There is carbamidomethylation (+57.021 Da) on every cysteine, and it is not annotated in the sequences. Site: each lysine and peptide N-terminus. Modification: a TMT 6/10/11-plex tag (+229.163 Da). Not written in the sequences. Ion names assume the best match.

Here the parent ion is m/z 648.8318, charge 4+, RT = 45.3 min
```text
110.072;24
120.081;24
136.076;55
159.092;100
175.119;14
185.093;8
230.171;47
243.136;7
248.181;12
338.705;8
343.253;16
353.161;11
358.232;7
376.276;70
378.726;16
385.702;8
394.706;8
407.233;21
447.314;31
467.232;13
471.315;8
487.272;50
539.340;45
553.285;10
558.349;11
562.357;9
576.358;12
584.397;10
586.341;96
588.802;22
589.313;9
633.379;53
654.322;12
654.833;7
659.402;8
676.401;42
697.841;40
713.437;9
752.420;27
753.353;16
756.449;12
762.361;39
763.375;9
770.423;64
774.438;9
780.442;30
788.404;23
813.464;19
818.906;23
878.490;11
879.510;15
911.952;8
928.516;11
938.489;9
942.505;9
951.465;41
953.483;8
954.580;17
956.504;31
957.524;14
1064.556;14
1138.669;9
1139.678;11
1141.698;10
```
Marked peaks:
y1	376.276
y2	539.340
y3	676.401
y3²⁺	338.705
y4	813.464
y4²⁺	407.233
y5	942.505
y6²⁺	553.285
y7²⁺	588.802
y8²⁺	654.322
y9²⁺	697.841
y10²⁺	762.361
y11²⁺	818.906
y12²⁺	911.952
b1	358.232
b2	487.272
b3	586.341
b5	770.423
b6	956.504
y10-H2O²⁺	753.353
b5-H2O	752.420
b6-H2O	938.489
a3	558.349
a6	928.516
PS internal	185.093
LE internal	243.136
imm(H)	110.072
imm(Y)	136.076
imm(W)	159.092
cleaved tag	230.171
Best candidate: QEVPSWLESMAYEHHYK (confident, 99%)
PTMs: only the fixed ones
Molecular formula: C113[13C]8H176N26[15N]2O33S
Theoretical neutral mass: 2591.2884 Da
Matched intensity: 65%
Precursor neutral mass: 2591.298 Da

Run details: The origin of the sample is Rattus norvegicus. The sample: material: adenohypophysis; multiplexed conditions: negative control and GnRH (gonadorelin) treated. Protease for the digest: trypsin. Acquisition: HCD on Q Exactive HF.